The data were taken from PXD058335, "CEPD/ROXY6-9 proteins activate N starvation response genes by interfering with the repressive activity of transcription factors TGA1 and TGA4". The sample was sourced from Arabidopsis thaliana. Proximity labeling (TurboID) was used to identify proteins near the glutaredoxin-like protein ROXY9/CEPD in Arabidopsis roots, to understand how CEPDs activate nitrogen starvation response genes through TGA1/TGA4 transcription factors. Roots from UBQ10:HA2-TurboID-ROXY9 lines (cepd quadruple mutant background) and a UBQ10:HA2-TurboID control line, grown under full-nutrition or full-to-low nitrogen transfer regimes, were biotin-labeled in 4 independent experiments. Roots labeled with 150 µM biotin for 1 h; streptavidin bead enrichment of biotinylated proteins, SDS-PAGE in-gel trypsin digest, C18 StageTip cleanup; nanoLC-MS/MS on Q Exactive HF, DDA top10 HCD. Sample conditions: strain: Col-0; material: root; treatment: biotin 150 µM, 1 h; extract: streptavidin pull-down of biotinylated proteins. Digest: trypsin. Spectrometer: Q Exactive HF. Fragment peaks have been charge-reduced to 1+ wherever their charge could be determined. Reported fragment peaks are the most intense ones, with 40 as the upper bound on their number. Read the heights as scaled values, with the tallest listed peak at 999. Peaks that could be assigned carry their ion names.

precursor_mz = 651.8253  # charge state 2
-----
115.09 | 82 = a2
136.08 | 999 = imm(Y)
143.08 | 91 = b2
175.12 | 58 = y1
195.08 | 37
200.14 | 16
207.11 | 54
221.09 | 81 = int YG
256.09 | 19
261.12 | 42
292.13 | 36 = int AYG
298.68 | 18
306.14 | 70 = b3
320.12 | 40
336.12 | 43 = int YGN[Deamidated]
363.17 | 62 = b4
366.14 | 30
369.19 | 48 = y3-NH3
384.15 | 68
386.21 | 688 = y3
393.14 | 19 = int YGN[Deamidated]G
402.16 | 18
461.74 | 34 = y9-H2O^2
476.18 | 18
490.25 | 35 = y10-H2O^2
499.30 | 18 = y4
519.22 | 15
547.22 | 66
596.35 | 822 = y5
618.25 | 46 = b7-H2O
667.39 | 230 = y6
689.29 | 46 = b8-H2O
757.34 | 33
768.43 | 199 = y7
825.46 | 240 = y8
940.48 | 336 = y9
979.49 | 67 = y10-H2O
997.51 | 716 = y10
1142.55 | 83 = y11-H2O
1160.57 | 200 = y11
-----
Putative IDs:
1. AAYGN[Deamidated]GTAPIPNR 0.99
Elemental formula: C56H87N17O19; Monoisotopic mass: 1301.6364 Da; Mass error: -0.3 ppm; Explained intensity: 92%; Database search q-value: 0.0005